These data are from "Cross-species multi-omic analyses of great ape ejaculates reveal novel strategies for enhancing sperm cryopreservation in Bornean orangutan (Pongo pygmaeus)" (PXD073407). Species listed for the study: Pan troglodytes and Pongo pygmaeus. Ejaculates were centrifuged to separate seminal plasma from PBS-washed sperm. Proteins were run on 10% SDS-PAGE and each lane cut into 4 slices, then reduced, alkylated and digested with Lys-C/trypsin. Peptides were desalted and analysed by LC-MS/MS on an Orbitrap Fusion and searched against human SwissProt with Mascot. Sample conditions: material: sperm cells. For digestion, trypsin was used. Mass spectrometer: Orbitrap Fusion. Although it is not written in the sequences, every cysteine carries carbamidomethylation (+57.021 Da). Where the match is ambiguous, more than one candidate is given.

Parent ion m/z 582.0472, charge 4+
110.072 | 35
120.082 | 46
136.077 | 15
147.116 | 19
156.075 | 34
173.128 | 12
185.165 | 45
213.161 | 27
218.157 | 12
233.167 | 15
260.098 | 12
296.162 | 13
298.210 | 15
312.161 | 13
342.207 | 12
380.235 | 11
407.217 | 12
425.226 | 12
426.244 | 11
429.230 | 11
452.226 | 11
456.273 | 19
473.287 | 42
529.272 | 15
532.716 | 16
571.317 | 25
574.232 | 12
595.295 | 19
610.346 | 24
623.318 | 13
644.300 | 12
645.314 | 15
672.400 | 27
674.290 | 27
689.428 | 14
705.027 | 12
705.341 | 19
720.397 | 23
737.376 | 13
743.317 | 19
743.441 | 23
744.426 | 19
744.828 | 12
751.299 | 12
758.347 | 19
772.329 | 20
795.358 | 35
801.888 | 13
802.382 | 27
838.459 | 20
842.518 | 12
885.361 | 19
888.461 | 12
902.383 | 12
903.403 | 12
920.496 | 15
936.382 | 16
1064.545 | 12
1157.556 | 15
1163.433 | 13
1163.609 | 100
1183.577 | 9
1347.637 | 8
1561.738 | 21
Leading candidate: LVTDLPNVQEEIVNIHNALR plus a potassium ion in place of a proton (+37.956 Da), site not determined
Probability: 0.40
Measured neutral mass: 2324.160 Da
Peak labels: 185.17 a2, 473.29 y4, 110.07 imm. H, 213.16 b2, 610.35 y5, 595.30 y15+++, 737.38 y12++, 705.03 y18+++, 429.23 b4